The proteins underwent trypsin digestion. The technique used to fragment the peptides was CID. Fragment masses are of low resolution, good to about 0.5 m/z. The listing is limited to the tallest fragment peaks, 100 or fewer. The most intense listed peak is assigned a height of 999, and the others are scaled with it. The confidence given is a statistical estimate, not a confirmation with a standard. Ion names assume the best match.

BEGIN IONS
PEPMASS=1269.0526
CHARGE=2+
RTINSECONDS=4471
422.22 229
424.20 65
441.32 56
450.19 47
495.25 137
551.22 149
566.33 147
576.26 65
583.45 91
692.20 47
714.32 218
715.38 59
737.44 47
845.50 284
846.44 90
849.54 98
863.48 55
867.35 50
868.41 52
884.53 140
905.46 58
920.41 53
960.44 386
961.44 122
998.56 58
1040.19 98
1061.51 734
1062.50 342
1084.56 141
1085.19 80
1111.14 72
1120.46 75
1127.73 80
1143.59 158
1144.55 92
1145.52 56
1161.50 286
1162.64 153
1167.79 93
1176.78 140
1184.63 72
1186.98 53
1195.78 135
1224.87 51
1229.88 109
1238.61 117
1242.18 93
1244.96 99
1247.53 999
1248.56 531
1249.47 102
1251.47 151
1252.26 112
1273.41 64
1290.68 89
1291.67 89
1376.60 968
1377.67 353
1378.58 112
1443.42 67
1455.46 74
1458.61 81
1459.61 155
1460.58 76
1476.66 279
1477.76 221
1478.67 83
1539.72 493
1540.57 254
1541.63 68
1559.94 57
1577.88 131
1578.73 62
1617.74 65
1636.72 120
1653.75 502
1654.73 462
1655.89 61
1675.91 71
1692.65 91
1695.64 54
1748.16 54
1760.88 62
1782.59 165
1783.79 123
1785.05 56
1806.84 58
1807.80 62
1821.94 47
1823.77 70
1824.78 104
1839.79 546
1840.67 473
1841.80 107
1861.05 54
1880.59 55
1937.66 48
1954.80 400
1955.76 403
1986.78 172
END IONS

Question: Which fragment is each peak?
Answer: 422.22 = y4+; 551.22 = y5+ +E; 714.32 = y6+ +Y; 845.50 = y7+ +M; 960.44 = y8+ +D; 1061.51 = y9+ +T; 1247.53 = y10+ +W; 1376.60 = y11+ +E; 1539.72 = y12+ +Y; 1653.75 = y13+ +N; 1839.79 = y15+ +GE; 920.41 = y15++; 1954.80 = y16+ +D; 1084.56 = y19++ +AAA; 1176.78 = y21++ +LA; 441.32 = b5+; 583.45 = b7+ +AA; 884.53 = b10+ +DGE; 998.56 = b11+ +N; 1161.50 = b12+ +Y; 1290.68 = b13+ +E; 1476.66 = b14+ +W; 1692.65 = b16+ +TD; 1823.77 = b17+ +M; 1986.78 = b18+ +Y; 1636.72 = y13-NH3+; 424.20 = b5-NH3+; 495.25 = b6-NH3+; 566.33 = b7-NH3+; 737.44 = b9-H2O+; 867.35 = b10-NH3+; 1143.59 = b12-H2O+; 1458.61 = b14-H2O+; 1459.61 = b14-NH3+; 1806.84 = b17-NH3+; 715.38 = y6+ 13C; 846.44 = y7+ 13C; 961.44 = y8+ 13C; 1062.50 = y9+ 13C; 1162.64 = b12+ 13C; 1248.56 = y10+ 13C; 1291.67 = b13+ 13C; 1377.67 = y11+ 13C; 1460.58 = b14-NH3+ 13C; 1477.76 = b14+ 13C; 1540.57 = y12+ 13C; 1654.73 = y13+ 13C; 1807.80 = b17-NH3+ 13C; 1840.67 = y15+ 13C; 1955.76 = y16+ 13C

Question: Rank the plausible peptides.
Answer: ANLAAAADGENYEWTDMYEGFAK (confident)

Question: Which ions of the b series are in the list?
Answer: b5, b7, b10, b11, b12, b13, b14, b16, b17 and b18.

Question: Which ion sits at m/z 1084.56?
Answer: At m/z 1084.56: y19++, corresponding to the last 19 residues (AAADGENYEWTDMYEGFAK), charge 2+.

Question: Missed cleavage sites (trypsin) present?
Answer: None.